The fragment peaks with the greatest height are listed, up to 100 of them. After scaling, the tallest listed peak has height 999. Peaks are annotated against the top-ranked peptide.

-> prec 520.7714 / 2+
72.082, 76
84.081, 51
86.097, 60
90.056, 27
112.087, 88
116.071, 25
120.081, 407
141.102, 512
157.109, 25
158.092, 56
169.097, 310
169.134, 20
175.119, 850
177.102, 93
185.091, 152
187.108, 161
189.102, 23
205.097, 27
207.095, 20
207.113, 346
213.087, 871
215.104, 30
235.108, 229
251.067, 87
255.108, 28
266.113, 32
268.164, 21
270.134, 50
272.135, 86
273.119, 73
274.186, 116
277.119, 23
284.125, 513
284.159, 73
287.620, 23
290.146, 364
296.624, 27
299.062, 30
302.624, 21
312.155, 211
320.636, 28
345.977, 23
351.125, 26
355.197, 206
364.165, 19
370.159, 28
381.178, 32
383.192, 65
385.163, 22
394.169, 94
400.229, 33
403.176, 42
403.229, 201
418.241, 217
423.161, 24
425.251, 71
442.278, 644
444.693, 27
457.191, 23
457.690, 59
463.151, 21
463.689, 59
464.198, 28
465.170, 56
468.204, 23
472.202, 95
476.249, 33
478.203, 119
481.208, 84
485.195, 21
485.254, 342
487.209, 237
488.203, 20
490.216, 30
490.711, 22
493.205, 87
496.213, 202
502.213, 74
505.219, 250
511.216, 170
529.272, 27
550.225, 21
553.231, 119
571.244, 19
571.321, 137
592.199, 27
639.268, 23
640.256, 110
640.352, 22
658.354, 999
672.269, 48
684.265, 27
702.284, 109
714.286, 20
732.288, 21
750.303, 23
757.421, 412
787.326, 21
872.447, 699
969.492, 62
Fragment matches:
  175.119 y_1 +R
  274.186 y_2 +V
  442.278 y_4 +PA
  571.321 y_5 +E
  658.354 y_6 +S
  757.421 y_7 +V
  872.447 y_8 +D
  969.492 y_9 +P
  485.254 y_9^2
  169.097 b_2 +AP
  284.125 b_3 +D
  383.192 b_4 +V
  157.109 y_1-H2O
  158.092 y_1-NH3
  425.251 y_4-NH3
  476.249 y_9-H2O^2
  266.113 b_3-H2O
  141.102 a_2
  355.197 a_4
  185.091 int. PD-CO
  187.108 int. VS
  213.087 int. PD
  215.104 int. DV
  268.164 int. PAV
  312.155 int. PDV
  72.082 imm(V)
  112.087 imm(R-NH3)
ID: APDVSEPAVR (prob. 0.99)
PTMs: none
Chemical formula: C44H73N13O16
Mass error: -1.5 ppm
Species: Myxococcus xanthus

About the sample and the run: Sampled organism(s): Myxococcus xanthus DK 1622. Sample details: strain: DK1622 derivative. Digestion of the proteins employed trypsin. Mass spectrometer used: Q Exactive.